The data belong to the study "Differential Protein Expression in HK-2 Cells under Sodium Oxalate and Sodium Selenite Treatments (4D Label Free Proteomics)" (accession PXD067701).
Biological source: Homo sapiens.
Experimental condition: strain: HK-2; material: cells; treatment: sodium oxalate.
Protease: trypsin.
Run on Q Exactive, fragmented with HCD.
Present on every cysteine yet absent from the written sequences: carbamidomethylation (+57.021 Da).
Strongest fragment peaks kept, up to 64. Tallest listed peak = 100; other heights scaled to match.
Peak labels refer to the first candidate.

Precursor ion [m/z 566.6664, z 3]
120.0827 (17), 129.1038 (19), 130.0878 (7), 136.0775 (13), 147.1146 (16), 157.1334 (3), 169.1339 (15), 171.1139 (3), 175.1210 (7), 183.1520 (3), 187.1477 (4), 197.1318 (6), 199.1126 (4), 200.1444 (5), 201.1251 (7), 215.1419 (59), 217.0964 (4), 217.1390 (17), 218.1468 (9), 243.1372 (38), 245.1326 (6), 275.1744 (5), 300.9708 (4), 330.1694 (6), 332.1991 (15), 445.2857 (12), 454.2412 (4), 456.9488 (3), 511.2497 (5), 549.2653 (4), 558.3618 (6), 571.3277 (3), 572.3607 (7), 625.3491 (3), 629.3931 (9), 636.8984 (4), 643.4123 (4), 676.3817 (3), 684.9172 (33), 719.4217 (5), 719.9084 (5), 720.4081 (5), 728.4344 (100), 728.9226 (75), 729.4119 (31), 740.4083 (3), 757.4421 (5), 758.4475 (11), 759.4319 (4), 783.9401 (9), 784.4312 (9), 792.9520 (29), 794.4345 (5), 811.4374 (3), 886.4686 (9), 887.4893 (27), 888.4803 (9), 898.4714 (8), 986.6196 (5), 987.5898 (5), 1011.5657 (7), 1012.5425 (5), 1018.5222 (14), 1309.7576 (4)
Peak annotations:
728.4344: y14^2
215.1419: a2
243.1372: b2
684.9172: y13^2
792.9520: y15^2
129.1038: y1-18
120.0827: immonium F
147.1146: y1
332.1991: y4
445.2857: y5
629.3931: y7
784.4312: y15-17^2
783.9401: y15-18^2
218.1468: y2
201.1251: y2-17
130.0878: y1-17
558.3618: y6
330.1694: b3
986.6196: y10
275.1744: y3
720.4081: y14-17^2 13C
719.9084: y14-17^2
719.4217: y14-18^2
676.3817: y13-17^2
Shortlist:
  LESPERPFLAILGGAK (0.99)
PTMs: none; Elemental formula: C78H128N20O22; Theoretical neutral mass: 1696.9512 Da; Error: +15.4 ppm; Share of listed intensity explained: 55%; Protein: Phosphoglycerate kinase 1 (PGK1, P00558); Protein positions: 201-216; Protein's organism: Homo sapiens; Termini: one end was not made by the enzyme